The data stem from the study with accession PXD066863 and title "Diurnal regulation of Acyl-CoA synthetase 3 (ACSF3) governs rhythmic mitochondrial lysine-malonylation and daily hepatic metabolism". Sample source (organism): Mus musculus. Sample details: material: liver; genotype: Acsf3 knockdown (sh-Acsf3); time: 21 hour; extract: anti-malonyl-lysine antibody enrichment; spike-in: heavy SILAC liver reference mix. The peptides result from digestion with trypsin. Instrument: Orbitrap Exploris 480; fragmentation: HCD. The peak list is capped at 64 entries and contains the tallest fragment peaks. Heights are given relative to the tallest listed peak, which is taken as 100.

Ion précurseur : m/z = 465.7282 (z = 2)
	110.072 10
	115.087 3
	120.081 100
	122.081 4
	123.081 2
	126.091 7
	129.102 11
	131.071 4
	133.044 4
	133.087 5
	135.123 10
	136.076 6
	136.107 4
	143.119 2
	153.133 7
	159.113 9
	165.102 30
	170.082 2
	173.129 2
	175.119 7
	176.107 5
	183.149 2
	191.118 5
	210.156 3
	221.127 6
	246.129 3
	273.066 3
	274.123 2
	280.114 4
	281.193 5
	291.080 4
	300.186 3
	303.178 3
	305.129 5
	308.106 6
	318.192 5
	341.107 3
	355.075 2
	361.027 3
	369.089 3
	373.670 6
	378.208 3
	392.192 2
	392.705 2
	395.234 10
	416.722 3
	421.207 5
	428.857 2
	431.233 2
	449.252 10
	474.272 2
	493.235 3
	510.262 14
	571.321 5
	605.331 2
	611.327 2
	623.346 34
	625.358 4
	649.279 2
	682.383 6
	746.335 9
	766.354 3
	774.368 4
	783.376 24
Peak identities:
y1: 153.133
y3: 281.193
y4: 395.234
y5: 510.262
y6: 623.346
y7: 783.376
y7++: 392.192
b2: 308.106
y1-H2O: 135.123
y1-NH3: 136.107
y4-NH3: 378.208
y5-NH3: 493.235
y6-H2O: 605.331
y7-NH3: 766.354
a2: 280.114
int C[Carbamidomethyl]L-CO: 246.129
int C[Carbamidomethyl]L: 274.123
imm(F): 120.081
imm(C(cam)): 133.044
Matches:
#1 FC[Carbamidomethyl]LDNGAK[Label:13C(6)], high
Mods: carbamidomethylation on C2 and a heavy SILAC label on K8; Chemical formula: C33[13C]6H61N11O13S; Protein's organism: Mus musculus; Neutral mass: 929.442 Da; Order taken from the database: G6-A7